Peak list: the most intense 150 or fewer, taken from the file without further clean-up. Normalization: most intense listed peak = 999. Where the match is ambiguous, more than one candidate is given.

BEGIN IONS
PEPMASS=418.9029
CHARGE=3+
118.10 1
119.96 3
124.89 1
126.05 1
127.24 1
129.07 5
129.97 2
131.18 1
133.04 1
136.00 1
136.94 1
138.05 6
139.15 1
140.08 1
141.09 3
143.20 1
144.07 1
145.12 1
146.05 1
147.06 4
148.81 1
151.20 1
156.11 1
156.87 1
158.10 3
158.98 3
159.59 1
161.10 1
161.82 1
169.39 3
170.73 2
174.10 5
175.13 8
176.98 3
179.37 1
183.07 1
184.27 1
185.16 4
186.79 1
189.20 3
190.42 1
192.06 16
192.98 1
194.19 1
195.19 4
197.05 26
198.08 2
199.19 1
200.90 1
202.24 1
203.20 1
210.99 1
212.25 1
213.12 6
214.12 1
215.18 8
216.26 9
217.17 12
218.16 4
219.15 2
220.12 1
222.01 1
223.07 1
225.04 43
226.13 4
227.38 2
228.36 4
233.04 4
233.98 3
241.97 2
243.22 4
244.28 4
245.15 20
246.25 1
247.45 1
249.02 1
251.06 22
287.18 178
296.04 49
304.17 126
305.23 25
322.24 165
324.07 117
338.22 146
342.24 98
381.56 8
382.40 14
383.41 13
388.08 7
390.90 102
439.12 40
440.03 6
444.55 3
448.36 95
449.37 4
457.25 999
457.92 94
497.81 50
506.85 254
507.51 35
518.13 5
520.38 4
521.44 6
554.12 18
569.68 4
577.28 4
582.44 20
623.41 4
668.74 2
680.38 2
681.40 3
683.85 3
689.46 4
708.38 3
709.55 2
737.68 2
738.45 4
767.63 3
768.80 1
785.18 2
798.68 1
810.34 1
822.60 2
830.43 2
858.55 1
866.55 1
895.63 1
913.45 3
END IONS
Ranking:
  ELVDN(+0.98)TPKPLK (fair, 75%)
Fragment annotation:
225.04 → b2-H2O
324.07 → b3-H2O
338.22 → y9+++
342.24 → b3 or y6++
390.90 → y7-H2O++
439.12 → b4-H2O
440.03 → b4-H2O M+1
448.36 → y8-H2O++
457.25 → b4 or y8++
497.81 → y9-H2O++
506.85 → y9++

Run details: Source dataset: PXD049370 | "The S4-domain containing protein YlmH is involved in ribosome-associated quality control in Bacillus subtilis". Sample species: Bacillus subtilis subsp. subtilis str. 168. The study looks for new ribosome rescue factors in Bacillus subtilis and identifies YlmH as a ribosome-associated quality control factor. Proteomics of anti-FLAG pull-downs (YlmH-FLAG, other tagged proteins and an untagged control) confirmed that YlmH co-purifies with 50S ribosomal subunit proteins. Experimental condition: strain: 168; material: cells; medium: LB; extract: anti-FLAG affinity pull-down, in-gel tryptic digest. Proteins were cut into peptides with trypsin. Spectrometer: Q Exactive Plus. The fragment scans are low resolution (about ±0.5 m/z).